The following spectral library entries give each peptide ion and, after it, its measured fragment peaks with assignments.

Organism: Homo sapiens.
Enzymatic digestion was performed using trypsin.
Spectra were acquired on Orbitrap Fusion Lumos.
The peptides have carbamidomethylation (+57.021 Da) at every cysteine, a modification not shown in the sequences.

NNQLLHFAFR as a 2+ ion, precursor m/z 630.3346
120.080 535 imm F
129.102 101
136.076 184
147.113 112
149.113 133
149.124 404
149.162 336
149.172 142
159.091 276
173.128 161
175.119 534 y1
183.148 103
184.072 156
199.181 171
201.123 157
205.094 95
212.065 172 b2-NH3
215.139 117
221.128 344
228.096 135
229.093 325 b2
229.117 114
243.109 130 internal-NQ
246.116 88
249.124 216
251.152 91 internal-LH
260.196 140
279.134 232
301.187 94
304.161 132
323.100 164
340.124 178 b3-NH3
341.182 147
357.153 439 b3
393.226 230 y3
403.748 92
470.243 161
507.782 98 y8-NH3++
508.283 106 y8-NH3++ iso1
536.503 119
540.292 478 y4
541.285 108
556.794 126
578.799 114
581.273 119
613.311 182
621.822 357 parent-NH3++
662.361 201
670.383 143
677.352 986 y5
703.389 207
784.307 156
790.434 999 y6
800.422 174
831.456 239
897.399 214
902.491 295
903.520 749 y7
910.434 99
951.382 154
1010.482 186
1011.467 149
1015.533 134
1031.573 288 y8
Assignment confidence: secure, 99%

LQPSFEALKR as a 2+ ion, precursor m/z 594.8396
110.071 180
120.080 129 imm F
129.102 231
130.086 69
131.117 169
136.076 79
141.102 33
143.118 55
147.113 137
157.097 51 internal-PS-CO
175.118 119 y1
178.218 75
183.076 41
183.149 76
185.092 44 internal-PS
185.162 29
191.854 37
200.138 253
208.096 43
212.103 49
215.139 37
219.149 94
225.123 115 b2-NH3
226.121 38
228.135 47
239.113 57
242.149 252 b2
242.178 49
251.202 40
253.093 93
317.218 238
336.119 198
354.139 49
368.102 57
421.208 55
474.269 309 y8++
487.339 42 y4
490.865 38
502.260 41
529.283 42
530.283 51
577.300 66
616.371 56 y5
763.444 74 y6
778.422 96
847.398 46
850.488 97
878.400 68
935.463 61
946.487 41
947.527 999 y8
989.520 66
1171.088 39
Assignment confidence: secure, 99%

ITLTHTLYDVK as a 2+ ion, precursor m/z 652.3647
119.047 103
120.080 431
129.102 560 y1-H2O
130.086 286 y1-NH3
136.075 420 imm Y
141.101 120
143.117 105
147.112 971 y1
158.092 199
159.113 268
169.133 110
173.128 349
175.119 286
178.221 280
186.088 171
187.143 595 a2
193.261 118
197.129 245 b2-H2O
199.180 161
201.122 160
213.123 834
215.138 492 b2
219.734 124
227.176 116
233.543 117
244.165 246
246.181 999 y2
253.094 148
255.108 164
310.214 224 b3-H2O
341.217 715
361.208 128 y3
374.815 135
401.154 150
440.291 277
446.216 149
467.234 212
523.774 162
524.273 165 y4
545.299 272 y9++
595.818 265 y10++
630.286 259
637.349 186 y5
731.339 244
733.363 247
738.396 368 y6
761.432 280
770.399 220
835.411 285
868.492 187
875.458 332 y7
876.442 205
919.465 597
933.459 266
976.518 385 y8
977.508 209
985.425 167
988.515 162
1015.488 225
1058.541 464 b9
1059.577 244
1089.593 228 y9
1104.538 201
1119.567 273
Assignment confidence: secure, 99%

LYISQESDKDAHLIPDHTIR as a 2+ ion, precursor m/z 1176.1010
175.119 128 y1
204.087 132
239.246 98
249.158 122 a2
277.155 167 b2
474.274 719
526.309 763 y4
572.284 222
604.251 150
605.314 223
632.304 116
703.322 166
738.389 999 y6
739.381 200
851.469 318 y7
964.561 118 y8
1038.022 200 y18++
1101.614 228 y9
1158.603 161
1167.106 216 parent-H2O++
1172.664 194 y10
1173.641 137
1179.558 161 b10
1415.766 187 y12
1500.721 183 b13
1544.655 117
1613.827 406 b14
1617.858 167 y14
1825.887 201 b16
1826.865 164
Assignment confidence: secure, 99%